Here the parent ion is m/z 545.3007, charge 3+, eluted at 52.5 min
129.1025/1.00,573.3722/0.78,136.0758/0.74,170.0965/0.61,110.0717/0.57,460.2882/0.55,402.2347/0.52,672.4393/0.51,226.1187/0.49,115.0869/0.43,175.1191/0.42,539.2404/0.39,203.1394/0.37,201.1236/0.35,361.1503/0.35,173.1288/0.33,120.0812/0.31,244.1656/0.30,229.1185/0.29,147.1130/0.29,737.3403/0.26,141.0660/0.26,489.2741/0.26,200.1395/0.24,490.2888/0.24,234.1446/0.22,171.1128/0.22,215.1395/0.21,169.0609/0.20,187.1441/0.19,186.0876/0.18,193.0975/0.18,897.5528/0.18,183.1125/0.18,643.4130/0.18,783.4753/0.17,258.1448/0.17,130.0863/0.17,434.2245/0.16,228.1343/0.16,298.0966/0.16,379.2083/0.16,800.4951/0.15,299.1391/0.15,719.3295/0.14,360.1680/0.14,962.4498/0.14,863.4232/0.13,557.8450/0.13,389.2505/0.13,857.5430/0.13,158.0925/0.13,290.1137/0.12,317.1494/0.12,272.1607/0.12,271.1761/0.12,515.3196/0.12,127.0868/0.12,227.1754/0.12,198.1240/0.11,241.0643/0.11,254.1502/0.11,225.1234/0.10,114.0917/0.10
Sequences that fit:
  AGLHC(cam)PTPQVIATIR | high, 99%
PTMs: carbamidomethylation on C5; Chemical formula: C71H120N22O20S; Calculated monoisotopic mass: 1632.8770 Da; Error: +2.0 ppm; Explained intensity: 30%; Source protein: Multifunctional fusion protein (LOC100630489, F6RMK1); Position in protein: 68-82; Protein's organism: Equus caballus; Neutral mass: 1632.880 Da; Order taken from the database: A1-H4, P6-T7, T13-I14
What each peak is: H immonium = 110.0717, y1-NH3 = 158.0925, y1 = 175.1191, y2-NH3 = 271.1761, b7-H2O²⁺ = 360.1680, b4 = 379.2083, y3 = 389.2505, y4 = 460.2882, b5 = 539.2404, y5 = 573.3722, y6 = 672.4393, b7-H2O = 719.3295, b7 = 737.3403, y7-NH3 = 783.4753, y7 = 800.4951, y8 = 897.5528, b9 = 962.4498
Probably co-isolated: ANGYLGTVTIKIPASK [z=3] - y1 = 147.1130, b2 = 186.0876, y2 = 234.1446, y4 = 402.2347, y5 = 515.3196, y6 = 643.4130, y8 = 857.5430

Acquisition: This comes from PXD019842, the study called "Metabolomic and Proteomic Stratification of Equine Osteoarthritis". Sample organism: Equus caballus. The sample: material: synovial fluid; extract: ProteoMiner depleted. The peptides come from proteins digested with trypsin. What were the spectra measured on? Q Exactive.